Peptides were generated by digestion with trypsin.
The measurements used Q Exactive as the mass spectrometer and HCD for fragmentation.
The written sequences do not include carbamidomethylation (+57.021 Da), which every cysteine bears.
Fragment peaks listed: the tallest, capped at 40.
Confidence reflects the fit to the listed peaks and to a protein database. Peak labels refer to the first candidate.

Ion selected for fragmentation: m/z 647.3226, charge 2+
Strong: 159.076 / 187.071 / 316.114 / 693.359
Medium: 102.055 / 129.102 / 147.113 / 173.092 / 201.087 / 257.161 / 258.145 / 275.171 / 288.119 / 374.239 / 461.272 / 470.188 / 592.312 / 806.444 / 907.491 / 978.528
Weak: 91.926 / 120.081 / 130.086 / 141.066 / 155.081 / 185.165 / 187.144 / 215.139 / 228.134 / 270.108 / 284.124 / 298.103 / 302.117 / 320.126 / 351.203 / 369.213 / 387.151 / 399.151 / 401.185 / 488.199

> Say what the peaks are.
[(147.113, "y1"), (275.171, "y2"), (374.239, "y3"), (461.272, "y4"), (592.312, "y5"), (693.359, "y6"), (806.444, "y7"), (907.491, "y8"), (978.528, "y9"), (187.071, "b2"), (316.114, "b3"), (387.151, "b4"), (488.199, "b5"), (129.102, "y1-H2O"), (130.086, "y1-NH3"), (257.161, "y2-H2O"), (258.145, "y2-NH3"), (298.103, "b3-H2O"), (470.188, "b5-H2O"), (159.076, "a2"), (288.119, "a3"), (155.081, "int(AT-H2O)"), (173.092, "int(AT)"), (187.144, "int(TI-CO)"), (201.087, "int(AE)"), (215.139, "int(TI)"), (228.134, "int(VQ)"), (302.117, "int(TMS-H2O)"), (320.126, "int(TMS)"), (102.055, "imm. E")]

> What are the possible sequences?
DAEATITMSVQK [99%]

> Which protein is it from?
Ribosome hibernation promoting factor (hpf, A3DJE4, Acetivibrio thermocellus), residues 34 to 45.

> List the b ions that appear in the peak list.
b2, b3, b4 and b5.

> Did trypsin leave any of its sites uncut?
Zero.

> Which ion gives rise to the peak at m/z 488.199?
m/z: 488.199 | Ion: b5 | Description: the first 5 residues (DAEAT), charge 1+